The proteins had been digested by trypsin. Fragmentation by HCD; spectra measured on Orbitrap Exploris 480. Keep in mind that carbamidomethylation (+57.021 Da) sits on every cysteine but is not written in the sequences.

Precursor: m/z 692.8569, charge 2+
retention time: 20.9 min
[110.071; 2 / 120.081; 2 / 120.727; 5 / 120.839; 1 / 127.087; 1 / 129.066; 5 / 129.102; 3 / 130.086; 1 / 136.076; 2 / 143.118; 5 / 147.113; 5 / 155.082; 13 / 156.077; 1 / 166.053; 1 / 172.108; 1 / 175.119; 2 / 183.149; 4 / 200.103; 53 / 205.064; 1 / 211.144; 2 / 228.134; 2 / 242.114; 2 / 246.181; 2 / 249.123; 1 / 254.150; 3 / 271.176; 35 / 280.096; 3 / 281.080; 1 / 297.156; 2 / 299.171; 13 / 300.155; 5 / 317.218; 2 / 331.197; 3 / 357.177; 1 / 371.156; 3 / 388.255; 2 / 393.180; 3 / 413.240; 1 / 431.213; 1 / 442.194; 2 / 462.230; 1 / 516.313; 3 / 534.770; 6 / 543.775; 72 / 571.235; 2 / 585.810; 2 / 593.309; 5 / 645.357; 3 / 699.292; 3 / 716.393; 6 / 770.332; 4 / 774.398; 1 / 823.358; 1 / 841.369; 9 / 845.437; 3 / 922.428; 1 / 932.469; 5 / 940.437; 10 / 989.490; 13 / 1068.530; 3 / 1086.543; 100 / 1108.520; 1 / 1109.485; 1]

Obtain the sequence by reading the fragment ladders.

The precursor is at m/z 692.8569, its charge is 2+, and its neutral mass is 1383.699 Da.

Stepping through the y ions from the C-terminus, beginning from water plus a proton (19.018):
y1 147.113: +128.095 = K
y2 246.181: +99.068 = V
y3 317.218: +71.037 = A
y4 388.255: +71.037 = A
y5 516.313: +128.058 = Q
y6 645.357: +129.044 = E
y7 716.393: +71.036 = A
y8 845.437: +129.044 = E
y9 932.469: +87.032 = S
y10 989.490: +57.021 = G
y11 1086.543: +97.053 = P
End of the y ladder to MH+: 298.16 = an unassigned stretch

b ions in order from the N-terminus, measured from a proton (1.007):
b? 129.066: +128.059 = a gap that could be Q, or A + G
b? 200.103: +71.037 = A
b? 299.171: +99.068 = V

What the steps support is {128.059}AVPGSEAEQAAVK; they leave the rest open.

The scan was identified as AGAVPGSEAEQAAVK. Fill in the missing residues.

128.059 = AG (calculated 128.059)
Total: 1383.699 Da calculated, 1383.699 Da from the precursor.

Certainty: almost certain, 99%
Explained peaks: 127.09 = int(PG-CO), 129.07 = b2, 129.10 = y1-H2O, 130.09 = y1-NH3, 147.11 = y1, 155.08 = int(PG), 172.11 = a3, 200.10 = b3, 228.13 = int(GAV), 242.11 = int(PGS), 246.18 = y2, 254.15 = int(VPG), 271.18 = a4, 299.17 = b4, 317.22 = y3, 371.16 = int(PGSE), 388.26 = y4, 442.19 = int(PGSEA), 516.31 = y5, 534.77 = y11-H2O++, 543.78 = y11++, 571.24 = int(PGSEAE), 593.31 = y12++, 645.36 = y6, 716.39 = y7, 845.44 = y8, 932.47 = y9, 989.49 = y10, 1068.53 = y11-H2O, 1086.54 = y11